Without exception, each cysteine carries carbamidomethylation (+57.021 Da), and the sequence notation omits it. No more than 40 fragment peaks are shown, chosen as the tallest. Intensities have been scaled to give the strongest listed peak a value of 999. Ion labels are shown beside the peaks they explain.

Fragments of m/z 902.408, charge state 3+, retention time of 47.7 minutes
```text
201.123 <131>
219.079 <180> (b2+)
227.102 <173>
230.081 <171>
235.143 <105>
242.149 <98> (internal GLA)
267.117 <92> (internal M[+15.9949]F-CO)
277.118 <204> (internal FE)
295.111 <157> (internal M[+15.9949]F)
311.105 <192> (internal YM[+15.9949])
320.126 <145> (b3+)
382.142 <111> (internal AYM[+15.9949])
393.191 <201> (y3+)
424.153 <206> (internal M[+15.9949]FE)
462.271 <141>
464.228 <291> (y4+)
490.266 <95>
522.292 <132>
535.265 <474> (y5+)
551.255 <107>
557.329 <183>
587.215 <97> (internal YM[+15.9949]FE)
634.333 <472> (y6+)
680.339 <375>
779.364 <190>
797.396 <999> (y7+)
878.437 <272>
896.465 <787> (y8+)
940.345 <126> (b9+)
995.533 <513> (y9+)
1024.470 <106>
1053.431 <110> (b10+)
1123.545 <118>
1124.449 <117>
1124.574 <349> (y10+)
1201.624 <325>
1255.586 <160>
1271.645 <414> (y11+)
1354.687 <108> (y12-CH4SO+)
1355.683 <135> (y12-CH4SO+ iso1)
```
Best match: AM[+15.9949]TCTSSQGLAYM[+15.9949]FEVVYVAASMR (prob. 0.99)
Bond coverage: 13 of 23; Source protein: Pyruvate synthase subunit PorA (porA, F4LRY4); Protein's organism: Tepidanaerobacter acetatoxydans; Residues whose order the peaks leave open: A1-M2, C4-G9, A11-M13, S22-R24

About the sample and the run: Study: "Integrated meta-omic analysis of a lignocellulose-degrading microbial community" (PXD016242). Sample conditions: organism: SEM1b microbial consortium (Ruminiclostridium thermocellum, Coprothermobacter proteolyticus, Methanothermobacter thermautotrophicus and others); material: cells from culture; medium: spruce cellulose medium; time: 18 h. enzyme=trypsin. The mass spectrometer used was Q Exactive, with HCD as the fragmentation method.